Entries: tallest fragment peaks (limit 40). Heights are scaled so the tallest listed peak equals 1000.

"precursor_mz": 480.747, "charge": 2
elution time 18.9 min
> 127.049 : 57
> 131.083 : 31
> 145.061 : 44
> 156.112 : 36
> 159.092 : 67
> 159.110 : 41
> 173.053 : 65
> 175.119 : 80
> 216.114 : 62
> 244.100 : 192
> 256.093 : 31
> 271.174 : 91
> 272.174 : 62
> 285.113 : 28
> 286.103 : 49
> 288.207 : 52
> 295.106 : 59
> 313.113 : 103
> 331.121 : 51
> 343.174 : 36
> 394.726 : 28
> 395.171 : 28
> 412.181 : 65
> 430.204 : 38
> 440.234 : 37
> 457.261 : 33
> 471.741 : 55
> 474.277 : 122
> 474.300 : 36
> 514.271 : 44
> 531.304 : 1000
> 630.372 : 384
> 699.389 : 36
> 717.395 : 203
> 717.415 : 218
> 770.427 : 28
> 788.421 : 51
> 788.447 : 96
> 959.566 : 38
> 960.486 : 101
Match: GDASVGWLR
How sure: almost certain
Runners-up: none close
Calculated mass: 959.4825 Da | Explained intensity: 78% | Bond coverage: 7 of 8 | Stretches of unproven order: G1-D2
Ions assigned:
> 127.049 : 57 unassigned
> 131.083 : 31 unassigned
> 145.061 : 44 a(2)
> 156.112 : 36 unassigned
> 159.092 : 67 immonium W
> 159.110 : 41 unassigned
> 173.053 : 65 b(2)
> 175.119 : 80 y(1)
> 216.114 : 62 unassigned
> 244.100 : 192 b(3)
> 256.093 : 31 unassigned
> 271.174 : 91 y(2)-NH3
> 272.174 : 62 unassigned
> 285.113 : 28 unassigned
> 286.103 : 49 unassigned
> 288.207 : 52 y(2)
> 295.106 : 59 unassigned
> 313.113 : 103 b(4)-H2O
> 331.121 : 51 b(4)
> 343.174 : 36 int. VGW
> 394.726 : 28 y(7)²⁺
> 395.171 : 28 unassigned
> 412.181 : 65 b(5)-H2O
> 430.204 : 38 b(5)
> 440.234 : 37 unassigned
> 457.261 : 33 y(3)-NH3
> 471.741 : 55 prec-H2O²⁺
> 474.277 : 122 y(3)
> 474.300 : 36 unassigned
> 514.271 : 44 y(4)-NH3
> 531.304 : 1000 y(4)
> 630.372 : 384 y(5)
> 699.389 : 36 y(6)-H2O
> 717.395 : 203 y(6)
> 717.415 : 218 unassigned
> 770.427 : 28 y(7)-H2O
> 788.421 : 51 unassigned
> 788.447 : 96 y(7)
> 959.566 : 38 unassigned
> 960.486 : 101 prec

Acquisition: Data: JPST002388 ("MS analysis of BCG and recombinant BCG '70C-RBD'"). Conditions of this sample: organism: Mycobacterium bovis BCG; medium: Sauton medium; extract: SDS-PAGE gel band, in-gel trypsin digest. Digestion: trypsin. Acquisition was done on TripleTOF 5600.